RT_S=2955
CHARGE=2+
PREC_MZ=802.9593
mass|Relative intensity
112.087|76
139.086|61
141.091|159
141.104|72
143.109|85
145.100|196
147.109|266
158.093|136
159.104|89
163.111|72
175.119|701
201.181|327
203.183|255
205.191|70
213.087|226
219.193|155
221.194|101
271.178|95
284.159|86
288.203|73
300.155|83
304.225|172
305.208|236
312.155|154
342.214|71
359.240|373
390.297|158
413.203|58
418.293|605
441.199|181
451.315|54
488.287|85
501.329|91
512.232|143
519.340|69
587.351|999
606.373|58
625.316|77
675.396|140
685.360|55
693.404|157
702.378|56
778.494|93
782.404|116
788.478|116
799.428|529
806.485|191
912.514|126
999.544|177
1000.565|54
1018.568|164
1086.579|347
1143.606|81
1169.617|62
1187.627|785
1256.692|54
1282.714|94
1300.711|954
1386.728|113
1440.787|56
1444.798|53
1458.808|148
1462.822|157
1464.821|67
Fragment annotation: 175.119 y1 +R; 288.203 y2 +L; 359.240 y3 +A; 488.287 y4 +E; 587.351 y5 +V; 702.378 y6 +D; 799.428 y7 +P; 912.514 y8 +L; 999.544 y9 +S; 1086.579 y10 +S; 1187.627 y11 +T; 418.293 b1 +(+304.21)-L; 519.340 b2 +T; 606.373 b3 +S; 693.404 b4 +S; 806.485 b5 +L; 1018.568 b7 +PD; 158.093 y1-NH3; 271.178 y2-NH3; 342.214 y3-NH3; 685.360 y6-NH3; 782.404 y7-NH3; 1169.617 y11-H2O; 501.329 b2-H2O; 675.396 b4-H2O; 788.478 b5-H2O; 1000.565 b7-H2O; 390.297 a1; 778.494 a5; 213.087 int. PD; 300.155 int. VEA; 312.155 int. PDV; 413.203 int. SLPD; 441.199 int. PDVE; 512.232 int. PDVEA; 625.316 int. PDVEAL; 112.087 immonium R-NH3
First choice: (+304.21)-LTSSLPDVEALR
Chance of being right: 99%
Modified residues: an iTRAQ 8-plex tag on the N-terminus; Theoretical neutral mass: 1603.9088 Da; Matched intensity: 64%; Cleavages seen: 11 of 11; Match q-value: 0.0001; Residues whose order the peaks leave open: none

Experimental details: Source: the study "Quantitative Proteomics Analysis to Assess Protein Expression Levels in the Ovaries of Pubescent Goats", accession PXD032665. The biological material was derived from Capra hircus. The sample: strain: Anhui white goat; material: ovary; itraq mix: prepubertal and pubertal ovaries. The sample was digested using trypsin. Source instrument: Q Exactive HF.